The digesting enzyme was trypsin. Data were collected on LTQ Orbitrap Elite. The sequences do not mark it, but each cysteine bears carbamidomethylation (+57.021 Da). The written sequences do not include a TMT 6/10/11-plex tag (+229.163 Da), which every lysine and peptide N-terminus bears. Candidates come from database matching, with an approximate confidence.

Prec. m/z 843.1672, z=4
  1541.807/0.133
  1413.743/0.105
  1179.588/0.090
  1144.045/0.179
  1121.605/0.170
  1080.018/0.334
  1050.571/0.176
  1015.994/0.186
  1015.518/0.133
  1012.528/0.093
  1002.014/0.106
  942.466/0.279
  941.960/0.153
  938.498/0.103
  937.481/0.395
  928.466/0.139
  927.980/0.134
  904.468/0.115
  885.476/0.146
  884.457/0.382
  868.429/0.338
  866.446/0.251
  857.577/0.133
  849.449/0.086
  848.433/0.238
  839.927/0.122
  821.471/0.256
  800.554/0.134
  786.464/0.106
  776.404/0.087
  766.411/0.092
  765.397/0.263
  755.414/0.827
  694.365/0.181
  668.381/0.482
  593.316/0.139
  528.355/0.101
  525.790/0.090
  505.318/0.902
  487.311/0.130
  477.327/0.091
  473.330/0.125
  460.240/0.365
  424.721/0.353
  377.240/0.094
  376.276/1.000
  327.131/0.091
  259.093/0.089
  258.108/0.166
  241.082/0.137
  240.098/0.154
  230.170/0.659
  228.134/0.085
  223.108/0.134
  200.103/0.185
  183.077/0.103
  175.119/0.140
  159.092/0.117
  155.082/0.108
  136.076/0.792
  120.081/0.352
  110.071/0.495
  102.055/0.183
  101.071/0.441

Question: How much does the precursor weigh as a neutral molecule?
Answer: 3368.640 Da, obtained as 4 × (m/z − 1.00728).

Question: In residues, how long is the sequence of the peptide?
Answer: Number of residues: 25.

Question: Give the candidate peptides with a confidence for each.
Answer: FSETATAIAYEQHGFFEQAQESYEK, almost certain

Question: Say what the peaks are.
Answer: [(101.071, "imm(Q)"), (102.055, "imm(E)"), (110.071, "imm(H)"), (120.081, "imm(F)"), (136.076, "imm(Y)"), (200.103, "int QA"), (230.170, "whole tag"), (240.098, "int EQ-H2O"), (258.108, "int EQ"), (376.276, "y1"), (377.240, "b1"), (487.311, "y2-H2O"), (505.318, "y2"), (593.316, "b3"), (668.381, "y3"), (694.365, "b4"), (755.414, "y4"), (765.397, "b5"), (839.927, "b13++"), (848.433, "b6-H2O"), (866.446, "b6"), (868.429, "b14++"), (884.457, "y5"), (937.481, "b7"), (941.960, "b15++"), (942.466, "b15++ M+1"), (1012.528, "y6"), (1050.571, "b8"), (1080.018, "b17++"), (1121.605, "b9"), (1144.045, "b18++")]

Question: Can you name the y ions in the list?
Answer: y1, y2, y3, y4, y5 and y6.

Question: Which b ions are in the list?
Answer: b1, b3, b4, b5, b6, b7, b8, b9, b13, b14, b15, b17 and b18.